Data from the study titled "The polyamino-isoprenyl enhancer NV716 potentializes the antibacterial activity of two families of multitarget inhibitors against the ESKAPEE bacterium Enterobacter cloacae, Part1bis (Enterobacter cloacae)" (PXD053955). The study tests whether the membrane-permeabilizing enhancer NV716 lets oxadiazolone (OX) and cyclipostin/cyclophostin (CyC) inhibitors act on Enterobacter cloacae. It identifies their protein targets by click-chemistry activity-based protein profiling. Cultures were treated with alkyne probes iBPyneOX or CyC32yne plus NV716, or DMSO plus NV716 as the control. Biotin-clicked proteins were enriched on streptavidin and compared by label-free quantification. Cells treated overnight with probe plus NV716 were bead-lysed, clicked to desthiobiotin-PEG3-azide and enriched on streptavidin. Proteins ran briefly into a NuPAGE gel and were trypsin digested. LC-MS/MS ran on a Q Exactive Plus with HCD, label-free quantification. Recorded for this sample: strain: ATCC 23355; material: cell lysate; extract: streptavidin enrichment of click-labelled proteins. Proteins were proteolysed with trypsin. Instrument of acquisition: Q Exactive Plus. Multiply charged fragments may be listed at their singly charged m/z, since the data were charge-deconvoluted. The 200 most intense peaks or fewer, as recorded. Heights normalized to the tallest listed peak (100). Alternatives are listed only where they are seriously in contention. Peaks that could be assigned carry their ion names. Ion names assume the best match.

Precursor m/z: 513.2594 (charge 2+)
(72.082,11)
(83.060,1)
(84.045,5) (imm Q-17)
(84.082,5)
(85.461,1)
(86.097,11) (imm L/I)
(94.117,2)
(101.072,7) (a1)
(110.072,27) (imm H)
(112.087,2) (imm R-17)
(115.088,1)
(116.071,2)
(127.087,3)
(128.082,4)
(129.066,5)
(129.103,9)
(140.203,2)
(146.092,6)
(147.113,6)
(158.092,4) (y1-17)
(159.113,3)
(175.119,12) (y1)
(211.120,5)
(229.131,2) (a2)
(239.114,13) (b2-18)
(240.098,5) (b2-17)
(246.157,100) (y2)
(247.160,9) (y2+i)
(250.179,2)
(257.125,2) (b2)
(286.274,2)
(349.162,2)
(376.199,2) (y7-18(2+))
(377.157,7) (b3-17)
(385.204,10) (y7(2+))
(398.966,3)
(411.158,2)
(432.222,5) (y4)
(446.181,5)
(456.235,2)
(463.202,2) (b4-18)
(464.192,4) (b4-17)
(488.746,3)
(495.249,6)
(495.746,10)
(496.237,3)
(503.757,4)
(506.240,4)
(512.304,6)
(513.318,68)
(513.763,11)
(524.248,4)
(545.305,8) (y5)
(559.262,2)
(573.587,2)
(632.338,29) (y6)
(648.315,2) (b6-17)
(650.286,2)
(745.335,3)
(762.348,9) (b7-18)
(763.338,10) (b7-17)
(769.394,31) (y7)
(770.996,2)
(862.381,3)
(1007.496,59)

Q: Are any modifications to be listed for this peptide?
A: No, there is none to report.

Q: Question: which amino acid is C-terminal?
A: Arginine [R].

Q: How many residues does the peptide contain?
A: Number of residues: 9.

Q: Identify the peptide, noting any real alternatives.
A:
#1 QQHSIADAR (prob. 99%)

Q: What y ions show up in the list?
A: y1, y2, y4, y5, y6 and y7.

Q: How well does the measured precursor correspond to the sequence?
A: Expected m/z 513.2598; deviation -0.7 ppm.